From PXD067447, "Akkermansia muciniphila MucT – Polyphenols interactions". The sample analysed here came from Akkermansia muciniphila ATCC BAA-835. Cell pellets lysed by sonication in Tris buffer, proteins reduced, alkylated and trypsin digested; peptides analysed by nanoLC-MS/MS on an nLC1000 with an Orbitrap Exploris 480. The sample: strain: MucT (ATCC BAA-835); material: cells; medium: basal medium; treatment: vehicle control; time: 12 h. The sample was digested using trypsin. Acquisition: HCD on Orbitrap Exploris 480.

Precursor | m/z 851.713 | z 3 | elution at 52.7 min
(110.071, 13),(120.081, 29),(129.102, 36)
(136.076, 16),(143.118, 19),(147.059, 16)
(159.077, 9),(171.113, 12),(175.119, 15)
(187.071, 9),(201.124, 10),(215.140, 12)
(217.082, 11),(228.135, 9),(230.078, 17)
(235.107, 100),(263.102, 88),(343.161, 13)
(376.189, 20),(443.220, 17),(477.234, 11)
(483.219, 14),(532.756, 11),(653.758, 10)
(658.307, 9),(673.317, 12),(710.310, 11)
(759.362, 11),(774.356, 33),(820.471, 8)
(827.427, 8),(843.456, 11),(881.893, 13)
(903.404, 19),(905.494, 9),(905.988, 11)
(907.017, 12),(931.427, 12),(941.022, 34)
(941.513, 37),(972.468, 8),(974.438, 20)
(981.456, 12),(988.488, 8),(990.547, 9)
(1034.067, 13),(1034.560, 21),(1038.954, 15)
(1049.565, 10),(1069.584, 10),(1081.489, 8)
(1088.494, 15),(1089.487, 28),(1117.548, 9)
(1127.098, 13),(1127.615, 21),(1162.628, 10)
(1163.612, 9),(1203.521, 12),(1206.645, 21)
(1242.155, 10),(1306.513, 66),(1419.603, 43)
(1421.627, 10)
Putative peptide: DFLTDTVDNIICDNAETTEHMR (high)
Mods: none
Molecular formula: C105H165N29O41S2
Calculated monoisotopic mass: 2552.1159 Da
Explained intensity: 57%
Cleavages seen: 14 of 21
From protein: Ribonuclease G (Amuc_0541, B2UP09)
Location: 234-255
Identified fragments:
| m/z | ion |
|---|---|
| 175.119 | y1+ |
| 443.220 | y3+ |
| 673.317 | y5+ |
| 774.356 | y6+ |
| 903.404 | y7+ |
| 974.438 | y8+ |
| 1088.494 | y9+ |
| 1203.521 | y10+ |
| 1306.513 | y11+ |
| 653.758 | y11++ |
| 1419.603 | y12+ |
| 710.310 | y12++ |
| 981.456 | y17++ |
| 1038.954 | y18++ |
| 1089.487 | y19++ |
| 263.102 | b2+ |
| 376.189 | b3+ |
| 477.234 | b4+ |
| 235.107 | a2+ |
| 201.124 | int TV |
| 215.140 | int LT |
| 217.082 | int TD |
| 228.135 | int NI |
| 230.078 | int DN |
| 343.161 | int DNI |
| 110.071 | imm. H |
| 120.081 | imm. F |